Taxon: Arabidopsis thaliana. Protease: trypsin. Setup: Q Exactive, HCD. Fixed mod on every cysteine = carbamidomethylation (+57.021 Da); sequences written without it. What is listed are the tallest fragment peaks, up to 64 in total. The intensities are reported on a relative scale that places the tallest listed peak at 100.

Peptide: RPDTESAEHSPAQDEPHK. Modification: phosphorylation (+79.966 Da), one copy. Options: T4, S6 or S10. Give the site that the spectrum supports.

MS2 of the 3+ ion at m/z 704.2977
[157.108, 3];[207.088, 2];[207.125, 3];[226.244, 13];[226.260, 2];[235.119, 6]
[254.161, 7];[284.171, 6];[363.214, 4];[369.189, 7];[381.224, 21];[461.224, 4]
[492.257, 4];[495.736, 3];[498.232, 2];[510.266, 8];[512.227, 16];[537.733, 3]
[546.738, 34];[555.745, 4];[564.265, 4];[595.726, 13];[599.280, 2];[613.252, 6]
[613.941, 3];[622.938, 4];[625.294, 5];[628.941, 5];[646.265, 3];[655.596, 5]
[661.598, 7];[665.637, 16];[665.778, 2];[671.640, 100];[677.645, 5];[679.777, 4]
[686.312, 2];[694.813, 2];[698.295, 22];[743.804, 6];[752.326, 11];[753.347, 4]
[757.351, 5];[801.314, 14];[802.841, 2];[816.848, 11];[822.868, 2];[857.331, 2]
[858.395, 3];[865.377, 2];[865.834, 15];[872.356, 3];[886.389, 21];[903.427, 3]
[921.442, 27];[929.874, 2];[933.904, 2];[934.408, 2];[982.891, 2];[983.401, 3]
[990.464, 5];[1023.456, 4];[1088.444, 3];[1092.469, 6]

The modification is on S10: RPDTESAEHS[Phospho]PAQDEPHK. b9++ at 512.227, y10++ at 613.252 and b8 at 886.389 will fit S10 but will not fit S6. There is a fit between b9++ at 512.227, y10++ at 613.252 and b8 at 886.389 and S10, and none between b9++ at 512.227, y10++ at 613.252 and b8 at 886.389 and T4.

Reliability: 99%
Fragment annotation:
284.17 → y2
381.22 → y3
510.27 → y4
625.29 → y5
753.35 → y6
921.44 → y8
461.22 → y8++
1088.44 → y9
613.25 → y10++
254.16 → b2
369.19 → b3
599.28 → b5
686.31 → b6
757.35 → b7
886.39 → b8
1023.46 → b9
512.23 → b9++
595.73 → b10++
679.78 → b12++
743.80 → b13++
801.31 → b14++
865.83 → b15++
982.89 → b17++
363.21 → y3-H2O
492.26 → y4-H2O
903.43 → y8-H2O
990.46 → y9-H3PO4
495.74 → y9-H3PO4++
564.27 → y10-H3PO4++
822.87 → y15-H3PO4++
1092.47 → b10-H3PO4
546.74 → b10-H3PO4++
694.81 → b13-H3PO4++
752.33 → b14-H3PO4++
816.85 → b15-H3PO4++
857.33 → b15-NH3++
865.38 → b16-H3PO4++
933.90 → b17-H3PO4++
858.40 → a8
671.64 → precursor-H3PO4+++
698.30 → precursor-H2O+++
207.13 → internal PH-CO
235.12 → internal PH
934.41 → b17-H3PO4++ isotope
983.40 → b17++ isotope